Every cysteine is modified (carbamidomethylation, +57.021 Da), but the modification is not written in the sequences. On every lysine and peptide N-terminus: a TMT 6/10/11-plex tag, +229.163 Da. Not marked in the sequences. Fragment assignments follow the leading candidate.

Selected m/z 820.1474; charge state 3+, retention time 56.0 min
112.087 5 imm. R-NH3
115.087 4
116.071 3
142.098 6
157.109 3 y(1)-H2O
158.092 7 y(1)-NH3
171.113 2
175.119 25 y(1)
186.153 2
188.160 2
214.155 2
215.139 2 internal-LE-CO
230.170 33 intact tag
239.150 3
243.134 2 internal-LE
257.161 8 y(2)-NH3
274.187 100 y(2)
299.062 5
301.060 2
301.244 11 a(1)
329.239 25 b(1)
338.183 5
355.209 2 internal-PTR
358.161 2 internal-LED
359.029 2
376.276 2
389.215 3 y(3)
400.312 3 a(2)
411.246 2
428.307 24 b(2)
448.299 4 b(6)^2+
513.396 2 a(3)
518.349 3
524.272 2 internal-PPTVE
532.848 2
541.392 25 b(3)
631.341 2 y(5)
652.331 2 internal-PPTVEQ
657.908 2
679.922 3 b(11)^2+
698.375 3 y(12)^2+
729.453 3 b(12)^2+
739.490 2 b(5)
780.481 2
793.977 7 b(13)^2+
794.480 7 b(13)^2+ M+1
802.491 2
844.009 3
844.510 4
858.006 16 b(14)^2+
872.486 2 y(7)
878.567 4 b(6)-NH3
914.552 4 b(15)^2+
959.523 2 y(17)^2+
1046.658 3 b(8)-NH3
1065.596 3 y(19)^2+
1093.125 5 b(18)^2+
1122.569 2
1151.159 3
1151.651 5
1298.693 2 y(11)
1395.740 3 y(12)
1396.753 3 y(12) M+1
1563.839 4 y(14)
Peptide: VVLPTRPAPPTVEQILEDVR
Estimated probability: 99%
PTMs: only the fixed ones
Calculated monoisotopic mass: 2457.4158 Da
Precursor mass error: +1.9 ppm
Backbone bonds with an ion: 15 of 19
Species: Mus musculus
Precursor neutral mass: 2457.420 Da
Order not shown by the fragments: P4-T5, P7-A8, P10-T11, L16-E17

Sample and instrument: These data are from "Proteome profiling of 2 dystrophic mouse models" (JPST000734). Species of origin: Mus musculus. Sample details: strain: C57BL/6 background; material: tibialis anterior muscle; health: mixed: healthy and Duchenne muscular dystrophy models; time: 16 weeks of age; multiplexed genotypes: wild type, mdx, mdx52 (3 mice each); fraction: IEF fraction 69. Digestion enzyme: trypsin. Spectra were recorded on Q Exactive using HCD fragmentation.